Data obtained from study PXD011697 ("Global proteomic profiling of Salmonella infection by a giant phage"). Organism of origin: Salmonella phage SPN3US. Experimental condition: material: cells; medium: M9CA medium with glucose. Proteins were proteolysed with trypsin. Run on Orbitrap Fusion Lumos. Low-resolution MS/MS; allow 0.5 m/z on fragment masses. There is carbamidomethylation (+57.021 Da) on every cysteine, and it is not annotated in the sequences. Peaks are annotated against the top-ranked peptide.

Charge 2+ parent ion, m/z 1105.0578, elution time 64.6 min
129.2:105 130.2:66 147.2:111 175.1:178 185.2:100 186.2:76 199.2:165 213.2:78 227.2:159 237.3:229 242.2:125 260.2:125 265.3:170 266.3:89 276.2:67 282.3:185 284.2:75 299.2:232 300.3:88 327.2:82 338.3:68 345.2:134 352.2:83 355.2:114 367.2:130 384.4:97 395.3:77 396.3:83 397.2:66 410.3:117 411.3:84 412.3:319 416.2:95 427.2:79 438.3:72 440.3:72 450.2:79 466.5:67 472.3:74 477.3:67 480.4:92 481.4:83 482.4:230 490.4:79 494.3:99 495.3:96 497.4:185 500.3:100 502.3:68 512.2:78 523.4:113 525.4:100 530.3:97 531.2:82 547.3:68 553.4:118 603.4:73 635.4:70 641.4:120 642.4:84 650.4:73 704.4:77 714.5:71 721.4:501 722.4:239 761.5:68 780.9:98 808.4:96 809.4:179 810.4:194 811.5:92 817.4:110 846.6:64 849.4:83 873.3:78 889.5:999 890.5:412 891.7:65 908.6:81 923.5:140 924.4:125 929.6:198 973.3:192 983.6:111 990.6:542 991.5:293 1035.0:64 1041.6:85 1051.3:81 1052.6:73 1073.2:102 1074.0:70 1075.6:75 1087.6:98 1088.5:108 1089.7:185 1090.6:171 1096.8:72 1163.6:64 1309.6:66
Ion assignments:
| m/z | ion |
|---|---|
| 175.1 | y1 +R |
| 482.4 | y4 +GSY |
| 553.4 | y5 +A |
| 721.4 | y7 +PA |
| 889.5 | y9 +PA |
| 990.6 | y10 +T |
| 1089.7 | y11 +V |
| 1309.6 | y13 +GY |
| 227.2 | b2 +LL |
| 355.2 | b3 +Q |
| 412.3 | b4 +G |
| 525.4 | b5 +L |
| 704.4 | y7-17 |
| 395.3 | b4-17 |
| 635.4 | b6-18 |
| 199.2 | a2 |
| 327.2 | a3 |
| 384.4 | a4 |
| 497.4 | a5 |
| 890.5 | y9+i |
| 991.5 | y10+i |
Likeliest peptide: LLQGLQSCGYVTPAPAAGSYR
Est. probability: 0.99
Next best: none in contention
Chemical formula: C97H153N27O30S
Error: +0.6 ppm
Cleavages seen: 12 of 20
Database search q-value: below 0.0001
Precursor neutral mass: 2208.101 Da
Order taken from the database: Q6-C8, G9-Y10, P13-A14, P15-A16, G18-Y20